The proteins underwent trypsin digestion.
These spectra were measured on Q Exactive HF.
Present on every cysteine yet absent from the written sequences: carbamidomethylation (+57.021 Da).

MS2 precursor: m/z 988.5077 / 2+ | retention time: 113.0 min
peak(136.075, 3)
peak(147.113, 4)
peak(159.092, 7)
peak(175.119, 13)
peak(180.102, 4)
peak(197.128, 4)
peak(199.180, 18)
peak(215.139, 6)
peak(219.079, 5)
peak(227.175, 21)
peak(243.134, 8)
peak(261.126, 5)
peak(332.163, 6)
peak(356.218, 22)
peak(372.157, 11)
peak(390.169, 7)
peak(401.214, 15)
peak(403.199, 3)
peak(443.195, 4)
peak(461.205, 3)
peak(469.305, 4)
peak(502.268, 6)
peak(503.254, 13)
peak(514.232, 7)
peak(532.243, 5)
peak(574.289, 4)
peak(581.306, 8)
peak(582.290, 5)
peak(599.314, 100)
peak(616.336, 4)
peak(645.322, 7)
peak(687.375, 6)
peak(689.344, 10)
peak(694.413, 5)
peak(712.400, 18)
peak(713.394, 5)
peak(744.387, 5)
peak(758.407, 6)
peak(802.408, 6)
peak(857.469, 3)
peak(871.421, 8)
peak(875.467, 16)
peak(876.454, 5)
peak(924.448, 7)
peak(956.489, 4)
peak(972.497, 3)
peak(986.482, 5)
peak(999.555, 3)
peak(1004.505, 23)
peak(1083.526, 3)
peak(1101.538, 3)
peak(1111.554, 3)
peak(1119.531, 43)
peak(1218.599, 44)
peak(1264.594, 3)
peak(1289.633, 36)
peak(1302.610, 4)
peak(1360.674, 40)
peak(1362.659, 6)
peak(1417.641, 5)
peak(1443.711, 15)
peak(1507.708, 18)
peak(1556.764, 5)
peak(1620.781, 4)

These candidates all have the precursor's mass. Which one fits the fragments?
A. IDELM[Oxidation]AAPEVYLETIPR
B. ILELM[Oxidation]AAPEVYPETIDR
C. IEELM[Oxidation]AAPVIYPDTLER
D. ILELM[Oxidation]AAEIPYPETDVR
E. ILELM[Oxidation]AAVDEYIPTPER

ILELM[Oxidation]AAVDEYIPTPER, candidate E. The b and y ion matches total 1 for A, 13 for B, 3 for C, 13 for D and 23 for E.

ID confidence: confident, 99%
Labelled peaks: 599.314 y5, 1218.599 y10, 1119.531 y9, 1360.674 y12, 1289.633 y11, 1004.505 y8, 356.218 b3, 227.175 b2, 199.180 a2, 712.400 y6, 1507.708 y13, 875.467 y7, 1443.711 y13-CH4SO, 401.214 y3, 175.119 y1, 503.254 internal LELM[Oxidation], 372.157 internal ELM[Oxidation]-H2O, 243.134 internal LE, 581.306 y5-H2O, 390.169 internal ELM[Oxidation], 645.322 y11++, 687.375 b6, 758.407 b7, 332.163 internal LM[Oxidation]A, 502.268 y4, 215.139 internal LE-CO, 261.126 internal LM[Oxidation], 582.290 y5-NH3, 694.413 b7-CH4SO, 986.482 y8-H2O, 219.079 internal M[Oxidation]A, 1620.781 y14, 469.305 b4, 616.336 b5, 1083.526 b10-H2O, 403.199 internal LM[Oxidation]AA, 972.497 b9, 857.469 b8, 1101.538 b10, 461.205 internal ELM[Oxidation]A, 136.075 imm(Y)